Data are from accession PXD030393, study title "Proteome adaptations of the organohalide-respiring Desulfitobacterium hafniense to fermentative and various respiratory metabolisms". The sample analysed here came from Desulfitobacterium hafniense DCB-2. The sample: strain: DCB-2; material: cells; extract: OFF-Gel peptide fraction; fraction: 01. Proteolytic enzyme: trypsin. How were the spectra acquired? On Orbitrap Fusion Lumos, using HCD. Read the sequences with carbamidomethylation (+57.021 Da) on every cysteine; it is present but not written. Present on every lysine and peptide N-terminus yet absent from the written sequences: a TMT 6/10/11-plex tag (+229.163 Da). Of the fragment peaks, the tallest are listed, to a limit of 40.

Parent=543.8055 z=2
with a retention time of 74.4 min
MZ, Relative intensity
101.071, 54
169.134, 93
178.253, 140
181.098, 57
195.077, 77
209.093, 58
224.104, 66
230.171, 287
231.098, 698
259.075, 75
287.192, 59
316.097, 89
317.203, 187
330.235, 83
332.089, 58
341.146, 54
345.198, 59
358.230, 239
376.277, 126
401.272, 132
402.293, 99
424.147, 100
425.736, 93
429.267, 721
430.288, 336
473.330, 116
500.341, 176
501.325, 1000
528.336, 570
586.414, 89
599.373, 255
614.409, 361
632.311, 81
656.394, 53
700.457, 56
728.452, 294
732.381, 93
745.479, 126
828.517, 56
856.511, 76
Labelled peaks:
imm(Q): 101.071
whole tag: 230.171
y2: 231.098
b1: 317.203
y3-H2O: 341.146
a2: 402.293
b2: 430.288
a3: 473.330
b3: 501.325
a4: 586.414
b4: 614.409
a5: 700.457
b5: 728.452
a6: 828.517
b6: 856.511
Candidate sequences:
1. SIAINQPD	0.98
Share of listed intensity explained: 51%
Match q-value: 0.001
Organism: Desulfitobacterium hafniense
Observed mass: 1085.596 Da
Termini: one end was not made by the enzyme